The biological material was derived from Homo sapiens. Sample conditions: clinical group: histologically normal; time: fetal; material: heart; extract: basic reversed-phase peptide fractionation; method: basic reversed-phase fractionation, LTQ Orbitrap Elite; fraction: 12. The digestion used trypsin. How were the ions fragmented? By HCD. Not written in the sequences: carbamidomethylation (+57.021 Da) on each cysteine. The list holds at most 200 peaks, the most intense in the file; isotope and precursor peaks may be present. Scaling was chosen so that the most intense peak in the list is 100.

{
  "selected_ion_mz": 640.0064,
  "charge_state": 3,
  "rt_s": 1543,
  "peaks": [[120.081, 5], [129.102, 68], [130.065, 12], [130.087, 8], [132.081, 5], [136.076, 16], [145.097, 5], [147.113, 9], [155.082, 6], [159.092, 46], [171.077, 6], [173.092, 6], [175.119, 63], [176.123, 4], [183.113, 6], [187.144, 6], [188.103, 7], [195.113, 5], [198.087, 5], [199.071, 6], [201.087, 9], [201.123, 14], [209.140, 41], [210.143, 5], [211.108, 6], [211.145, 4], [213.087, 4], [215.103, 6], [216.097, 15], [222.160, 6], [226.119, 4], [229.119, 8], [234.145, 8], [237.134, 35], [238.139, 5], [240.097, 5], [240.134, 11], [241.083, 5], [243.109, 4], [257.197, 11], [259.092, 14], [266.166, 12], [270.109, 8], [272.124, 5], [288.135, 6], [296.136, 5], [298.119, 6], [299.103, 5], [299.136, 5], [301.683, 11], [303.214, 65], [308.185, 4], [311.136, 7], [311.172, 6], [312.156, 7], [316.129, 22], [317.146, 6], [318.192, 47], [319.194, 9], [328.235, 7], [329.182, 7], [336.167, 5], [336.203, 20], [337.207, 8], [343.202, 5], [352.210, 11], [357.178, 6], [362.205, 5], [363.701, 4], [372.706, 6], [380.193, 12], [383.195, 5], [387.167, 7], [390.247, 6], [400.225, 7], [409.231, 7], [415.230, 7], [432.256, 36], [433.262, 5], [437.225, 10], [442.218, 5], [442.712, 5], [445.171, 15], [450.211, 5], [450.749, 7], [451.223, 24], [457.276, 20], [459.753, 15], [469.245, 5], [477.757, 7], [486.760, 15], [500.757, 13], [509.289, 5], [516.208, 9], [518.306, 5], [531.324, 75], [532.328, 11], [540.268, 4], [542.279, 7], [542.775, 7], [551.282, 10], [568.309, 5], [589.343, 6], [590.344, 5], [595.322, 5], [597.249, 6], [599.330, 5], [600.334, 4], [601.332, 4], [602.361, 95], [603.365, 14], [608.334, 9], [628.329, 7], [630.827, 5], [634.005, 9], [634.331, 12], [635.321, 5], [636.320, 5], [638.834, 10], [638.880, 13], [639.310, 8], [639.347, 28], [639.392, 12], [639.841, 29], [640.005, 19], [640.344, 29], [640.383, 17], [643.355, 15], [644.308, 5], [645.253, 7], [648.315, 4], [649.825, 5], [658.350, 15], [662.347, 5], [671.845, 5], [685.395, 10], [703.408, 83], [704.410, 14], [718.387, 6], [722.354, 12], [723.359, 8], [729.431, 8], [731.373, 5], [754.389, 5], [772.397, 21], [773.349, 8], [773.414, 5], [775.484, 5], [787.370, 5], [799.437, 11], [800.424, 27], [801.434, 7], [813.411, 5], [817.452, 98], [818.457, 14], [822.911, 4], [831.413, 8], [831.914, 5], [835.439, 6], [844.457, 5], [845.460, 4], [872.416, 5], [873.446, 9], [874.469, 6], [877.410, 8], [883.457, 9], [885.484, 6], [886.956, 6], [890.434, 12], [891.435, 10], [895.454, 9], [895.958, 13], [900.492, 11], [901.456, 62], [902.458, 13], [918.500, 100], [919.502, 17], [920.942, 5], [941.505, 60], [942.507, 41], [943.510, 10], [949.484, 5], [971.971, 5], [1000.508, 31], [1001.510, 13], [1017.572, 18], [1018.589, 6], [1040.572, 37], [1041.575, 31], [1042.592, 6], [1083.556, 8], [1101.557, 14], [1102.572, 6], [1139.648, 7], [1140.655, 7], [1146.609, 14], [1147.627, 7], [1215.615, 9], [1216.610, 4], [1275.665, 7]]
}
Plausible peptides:
1. KKAEWEEVTNTAVEKR | 0.99
PTMs: none
Molecular formula: C83H136N24O28
Mass error: +0.9 ppm
Matched intensity: 57%
Protein match: Titin (TTN, Q8WZ42)
Species: Homo sapiens
Order not fixed by the main ion series: none
Interpreted peaks:
- y1, 175.12
- y2, 303.21
- y3, 432.26
- y4, 531.32
- y4²⁺, 266.17
- y5, 602.36
- y5²⁺, 301.68
- y6, 703.41
- y6²⁺, 352.21
- y7, 817.45
- y7²⁺, 409.23
- y8, 918.50
- y8²⁺, 459.75
- y9, 1017.57
- y9²⁺, 509.29
- y10, 1146.61
- y12²⁺, 731.37
- y14²⁺, 831.41
- y15²⁺, 895.45
- b2, 257.20
- b2²⁺, 129.10
- b3, 328.24
- b4, 457.28
- b5, 643.36
- b6, 772.40
- b7²⁺, 451.22
- b8, 1000.51
- b8²⁺, 500.76
- b9, 1101.56
- b9²⁺, 551.28
- y3-NH3, 415.23
- y6-H2O, 685.40
- y6-H2O²⁺, 343.20
- y7-H2O, 799.44
- y7-NH3, 800.42
- y7-H2O²⁺, 400.23
- y8-H2O, 900.49
- y8-H2O²⁺, 450.75
- y13-NH3²⁺, 787.37
- b6-H2O, 754.39
- b7-H2O²⁺, 442.22
- b7-NH3²⁺, 442.71
- b9-H2O, 1083.56
- b9-H2O²⁺, 542.28
- b11-H2O²⁺, 649.83
- p-H2O³⁺, 634.01
- p-NH3³⁺, 634.33
- p³⁺, 640.01
- TA-CO internal, 145.10
- TA-H2O internal, 155.08
- TA internal, 173.09
- VT-H2O internal, 183.11
- TN-CO internal, 188.10
- TN-H2O internal, 198.09
- AE internal, 201.09
- VT internal, 201.12
- EV-H2O internal, 211.11
- TN internal, 216.10
- EV internal, 229.12
- EE-H2O internal, 241.08
- EE internal, 259.09
- EW-CO internal, 288.14
- EW-H2O internal, 298.12
- TNT-H2O internal, 299.14
- KAE-H2O internal, 311.17
- EW internal, 316.13
- TNT internal, 317.15
- KAE internal, 329.18
- AEW internal, 387.17
- EWE internal, 445.17
- AEWE internal, 516.21
- immonium W, 159.09
- y1 isotope, 176.12
- y3 isotope, 433.26
- y4 isotope, 532.33
- y5 isotope, 603.37
- p³⁺ isotope, 640.34
- y6 isotope, 704.41
- y7-NH3 isotope, 801.43
- y7 isotope, 818.46
- y14²⁺ isotope, 831.91
- y15²⁺ isotope, 895.96
- y8 isotope, 919.50
- b8 isotope, 1001.51